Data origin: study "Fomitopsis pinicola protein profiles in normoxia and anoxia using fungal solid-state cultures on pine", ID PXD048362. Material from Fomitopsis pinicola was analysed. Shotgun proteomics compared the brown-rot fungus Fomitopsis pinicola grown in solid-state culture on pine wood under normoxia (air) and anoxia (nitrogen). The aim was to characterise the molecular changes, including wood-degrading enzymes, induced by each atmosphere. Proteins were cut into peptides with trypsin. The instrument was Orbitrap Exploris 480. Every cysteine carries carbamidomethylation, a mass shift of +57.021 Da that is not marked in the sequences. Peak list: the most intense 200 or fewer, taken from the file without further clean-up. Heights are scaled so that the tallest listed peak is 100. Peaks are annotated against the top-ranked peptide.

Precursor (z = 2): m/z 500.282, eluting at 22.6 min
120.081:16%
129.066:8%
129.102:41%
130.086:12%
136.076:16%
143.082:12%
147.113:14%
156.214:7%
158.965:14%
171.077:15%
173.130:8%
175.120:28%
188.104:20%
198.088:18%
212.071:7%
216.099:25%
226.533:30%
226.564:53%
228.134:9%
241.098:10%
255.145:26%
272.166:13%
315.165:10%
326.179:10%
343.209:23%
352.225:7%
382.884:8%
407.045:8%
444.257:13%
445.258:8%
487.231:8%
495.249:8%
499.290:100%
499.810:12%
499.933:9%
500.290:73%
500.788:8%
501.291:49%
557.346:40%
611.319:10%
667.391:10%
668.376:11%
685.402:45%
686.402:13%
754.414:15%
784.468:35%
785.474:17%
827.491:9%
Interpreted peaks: y6 at 685.402 | y5 at 557.346 | y7 at 784.468 | y1 at 175.120 | b2 at 216.099 | y3 at 343.209 | a2 at 188.104 | b2-H2O at 198.088 | y7 isotope at 785.474 | b7 at 754.414 | y4 at 444.257 | y6 isotope at 686.402 | y6-NH3 at 668.376 | y6-H2O at 667.391 | b3 at 315.165 | y3-NH3 at 326.179 | int VQ at 228.134 | y4 isotope at 445.258
First choice: NTVQLTPAR
Confidence: confident, 99%
Mods: none
Calculated mass: 998.5509 Da
Matched intensity: 36%
Bond coverage: 7 of 8
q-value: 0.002